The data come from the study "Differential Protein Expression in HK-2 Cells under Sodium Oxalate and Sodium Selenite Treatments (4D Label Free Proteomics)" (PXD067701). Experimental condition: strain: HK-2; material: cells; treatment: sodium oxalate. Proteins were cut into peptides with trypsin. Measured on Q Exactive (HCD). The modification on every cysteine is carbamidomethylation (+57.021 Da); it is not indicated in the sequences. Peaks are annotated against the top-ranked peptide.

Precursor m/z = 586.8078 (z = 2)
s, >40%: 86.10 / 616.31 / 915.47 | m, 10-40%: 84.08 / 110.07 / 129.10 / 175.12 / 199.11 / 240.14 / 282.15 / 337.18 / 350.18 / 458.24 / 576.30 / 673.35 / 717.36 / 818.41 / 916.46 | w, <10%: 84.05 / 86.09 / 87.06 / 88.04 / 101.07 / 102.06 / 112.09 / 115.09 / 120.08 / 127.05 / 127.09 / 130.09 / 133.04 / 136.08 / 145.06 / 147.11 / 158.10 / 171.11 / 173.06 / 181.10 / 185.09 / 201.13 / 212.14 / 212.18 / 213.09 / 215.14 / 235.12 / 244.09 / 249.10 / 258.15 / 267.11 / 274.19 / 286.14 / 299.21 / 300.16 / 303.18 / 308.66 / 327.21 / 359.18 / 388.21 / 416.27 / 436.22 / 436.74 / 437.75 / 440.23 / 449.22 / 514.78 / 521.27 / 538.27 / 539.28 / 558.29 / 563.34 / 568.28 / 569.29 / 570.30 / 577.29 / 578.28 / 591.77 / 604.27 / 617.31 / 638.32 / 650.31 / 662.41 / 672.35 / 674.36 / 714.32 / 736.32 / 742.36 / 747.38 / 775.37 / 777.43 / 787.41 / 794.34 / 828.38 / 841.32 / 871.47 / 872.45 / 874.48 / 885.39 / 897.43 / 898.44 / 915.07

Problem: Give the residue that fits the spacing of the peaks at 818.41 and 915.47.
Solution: The step is 97.06; proline (P) has residue mass 97.05 and matches it.

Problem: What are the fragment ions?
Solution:
imm L/I: 86.10
y(8): 915.47
y(5): 616.31
y(8)^2+: 458.24
y(6): 717.36
y(7): 818.41
y(1): 175.12
y(6)-18^2+: 350.18
PTT-18 internal: 282.15
b(3)-18: 240.14
PT internal: 199.11
PT-28 internal: 171.11
b(2)-18: 127.05
imm E-18: 84.05
imm E: 102.06
y(2): 303.18
SL internal: 201.13
imm Q: 101.07
PT-18 internal: 181.10
y(6)^2+: 359.18
b(2): 145.06
PS internal: 185.09
PTT internal: 300.16
y(9)^2+: 514.78
b(3): 258.15
y(5)^2+: 308.66
y(8)-17: 898.44
y(10)^2+: 558.29
y(1)-17: 158.10
imm R-17: 112.09
TPS internal: 286.14

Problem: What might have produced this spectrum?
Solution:
1. GSLPTTPSEQR | high, 99%

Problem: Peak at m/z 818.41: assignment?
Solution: m/z 818.41 is y(7): the last 7 residues (TTPSEQR), charge 1+.